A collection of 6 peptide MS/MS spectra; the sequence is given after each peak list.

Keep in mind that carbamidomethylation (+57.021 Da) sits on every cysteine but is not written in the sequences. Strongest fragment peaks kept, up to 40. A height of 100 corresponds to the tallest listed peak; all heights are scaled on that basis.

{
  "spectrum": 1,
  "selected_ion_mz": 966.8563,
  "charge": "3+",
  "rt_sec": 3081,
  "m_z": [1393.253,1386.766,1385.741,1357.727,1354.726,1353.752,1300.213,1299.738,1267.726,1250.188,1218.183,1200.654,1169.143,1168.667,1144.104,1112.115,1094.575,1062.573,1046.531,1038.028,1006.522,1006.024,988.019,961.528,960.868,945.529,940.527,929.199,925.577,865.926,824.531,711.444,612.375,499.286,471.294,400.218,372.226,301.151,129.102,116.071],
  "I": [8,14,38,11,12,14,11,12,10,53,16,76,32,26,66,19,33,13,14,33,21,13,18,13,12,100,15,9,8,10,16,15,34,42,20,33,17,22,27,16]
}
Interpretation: KGDVVIVLTGWRPGSGFTNTM[Oxidation]RVVPVP
Assignment confidence: high
Competing matches: -
Formula: C131H212N36O36S | Precursor mass error: -4.0 ppm
Peak assignments: 945.529 = precursor-CH4SO(3+), 1200.654 = y22(2+), 1144.104 = y21(2+), 1250.188 = y23(2+), 499.286 = b5, 1385.741 = y26(2+), 612.375 = b6, 1038.028 = y19(2+), 1094.575 = y20(2+), 400.218 = b4, 1168.667 = b11, 301.151 = b3, 471.294 = a5, 1112.115 = y21-CH4SO(2+), 372.226 = a4, 824.531 = b8, 116.071 = y1, 1218.183 = y23-CH4SO(2+), 711.444 = b7, 1353.752 = y26-CH4SO(2+), 1062.573 = y20-CH4SO(2+), 960.868 = precursor-H2O(3+), 1299.738 = y24(2+), 1267.726 = y24-CH4SO(2+), 925.577 = b9

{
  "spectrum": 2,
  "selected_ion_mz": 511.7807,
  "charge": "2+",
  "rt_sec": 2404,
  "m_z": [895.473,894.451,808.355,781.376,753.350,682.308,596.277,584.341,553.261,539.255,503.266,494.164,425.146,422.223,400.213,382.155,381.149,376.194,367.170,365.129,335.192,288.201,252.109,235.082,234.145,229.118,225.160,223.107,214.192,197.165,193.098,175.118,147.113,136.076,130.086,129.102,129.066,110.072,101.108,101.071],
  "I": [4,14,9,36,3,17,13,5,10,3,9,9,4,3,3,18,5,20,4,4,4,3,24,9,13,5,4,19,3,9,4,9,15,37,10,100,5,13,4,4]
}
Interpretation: KIVEMSTSK
Assignment confidence: very high
Competing matches: -
Formula: C43H79N11O15S | Precursor mass error: -0.9 ppm
Peak assignments: 129.102 = y1-H2O, 781.376 = y7, 682.308 = y6, 147.113 = y1, 894.451 = y8, 234.145 = y2, 553.261 = y5, 130.086 = y1-NH3, 503.266 = precursor-NH3(2+), 101.108 = a1, 335.192 = y3, 225.160 = b2-NH3, 214.192 = a2, 422.223 = y4

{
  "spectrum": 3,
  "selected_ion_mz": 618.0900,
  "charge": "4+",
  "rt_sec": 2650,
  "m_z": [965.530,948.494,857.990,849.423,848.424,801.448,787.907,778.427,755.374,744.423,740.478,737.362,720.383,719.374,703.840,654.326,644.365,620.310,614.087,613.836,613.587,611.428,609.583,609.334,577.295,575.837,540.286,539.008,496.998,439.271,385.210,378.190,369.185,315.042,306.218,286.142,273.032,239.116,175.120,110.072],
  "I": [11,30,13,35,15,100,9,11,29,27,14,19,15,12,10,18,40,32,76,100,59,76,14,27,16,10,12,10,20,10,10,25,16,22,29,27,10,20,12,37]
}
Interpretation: HTTTVNTINSIHSSVHEPLLIR
Assignment confidence: very high
Competing matches: -
Formula: C107H177N33O34 | Precursor mass error: +7.0 ppm
Peak assignments: 613.836 = precursor-NH3(4+), 801.448 = y14(2+), 611.428 = y5, 614.087 = precursor-NH3(4+) isotope, 613.587 = precursor-H2O(4+), 644.365 = y11(2+), 110.072 = immonium H, 620.310 = b17(3+), 306.218 = y5(2+), 755.374 = b7, 744.423 = y13(2+), 378.190 = b7(2+), 239.116 = b2, 737.362 = b7-H2O, 654.326 = b6, 577.295 = b16(3+), 369.185 = b7-H2O(2+), 740.478 = y6, 857.990 = y15(2+), 540.286 = b5, 175.120 = y1, 965.530 = y17(2+), 439.271 = y7(2+), 575.837 = y10(2+), 787.907 = b15-H2O(2+)

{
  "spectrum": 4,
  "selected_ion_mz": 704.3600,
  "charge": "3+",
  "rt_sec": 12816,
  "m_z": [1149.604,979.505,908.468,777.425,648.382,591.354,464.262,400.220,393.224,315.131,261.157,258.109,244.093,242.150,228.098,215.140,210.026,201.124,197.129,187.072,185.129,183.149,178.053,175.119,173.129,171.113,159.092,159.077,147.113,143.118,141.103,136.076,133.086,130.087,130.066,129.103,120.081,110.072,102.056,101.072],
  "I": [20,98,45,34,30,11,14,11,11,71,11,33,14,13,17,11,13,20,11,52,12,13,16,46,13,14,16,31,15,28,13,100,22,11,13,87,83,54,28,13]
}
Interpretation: [Acetyl]-EKGYGKDAAGIAMEAIAFAR
Assignment confidence: high
Competing matches: -
Formula: C93H147N25O29S | Precursor mass error: +3.1 ppm
Peak assignments: 136.076 = immonium Y, 979.505 = y9, 120.081 = immonium F, 315.131 = internal DAAG, 187.072 = internal DA, 175.119 = y1, 908.468 = y8, 777.425 = y7, 258.109 = internal DAA, 159.077 = internal DA-CO, 648.382 = y6, 143.118 = internal GI-CO, 102.056 = immonium E, 1149.604 = y11, 464.262 = y4, 171.113 = internal GI, 242.150 = internal AGI, 185.129 = internal IA, 393.224 = y3

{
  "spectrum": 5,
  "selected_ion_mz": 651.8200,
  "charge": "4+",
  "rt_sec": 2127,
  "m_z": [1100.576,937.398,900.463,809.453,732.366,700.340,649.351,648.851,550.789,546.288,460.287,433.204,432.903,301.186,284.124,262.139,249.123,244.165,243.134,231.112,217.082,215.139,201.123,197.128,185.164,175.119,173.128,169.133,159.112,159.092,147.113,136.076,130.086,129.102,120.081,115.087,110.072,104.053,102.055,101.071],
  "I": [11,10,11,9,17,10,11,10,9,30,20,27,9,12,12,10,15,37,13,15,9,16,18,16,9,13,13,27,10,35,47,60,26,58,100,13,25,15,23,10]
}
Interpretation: [Acetyl]-MVLEAHDAQGDVPVTVTVHDFPGK
Assignment confidence: high
Competing matches: -
Formula: C115H178N30O37S | Precursor mass error: -6.9 ppm
Peak assignments: 120.081 = immonium F, 129.102 = y1-H2O, 147.113 = y1, 130.086 = y1-NH3, 110.072 = immonium H, 102.055 = immonium E, 104.053 = immonium M, 301.186 = y3, 649.351 = y12(2+) isotope, 1100.576 = y10, 900.463 = y8, 101.071 = immonium Q, 700.340 = y6, 648.851 = y12(2+), 550.789 = y10(2+), 432.903 = y12(3+)

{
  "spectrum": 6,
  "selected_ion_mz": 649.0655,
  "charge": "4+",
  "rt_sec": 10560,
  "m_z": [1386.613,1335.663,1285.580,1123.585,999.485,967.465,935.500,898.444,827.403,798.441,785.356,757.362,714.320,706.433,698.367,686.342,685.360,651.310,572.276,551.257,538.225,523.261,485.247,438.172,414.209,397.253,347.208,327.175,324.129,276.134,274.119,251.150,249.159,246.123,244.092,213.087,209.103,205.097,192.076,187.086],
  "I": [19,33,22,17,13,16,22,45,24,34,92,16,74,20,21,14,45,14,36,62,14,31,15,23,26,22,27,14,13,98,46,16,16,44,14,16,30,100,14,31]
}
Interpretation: FAGSQRFGAVWTGDNTAEWDHLK
Assignment confidence: high
Competing matches: -
Formula: C117H165N33O35 | Precursor mass error: +7.1 ppm
Peak assignments: 276.134 = b3, 898.444 = y7, 414.209 = y6(2+), 827.403 = y6, 1285.580 = y11, 397.253 = y3, 698.367 = y5, 1386.613 = y12, 999.485 = y8

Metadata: Organism: Homo sapiens. The fragmentation method was HCD.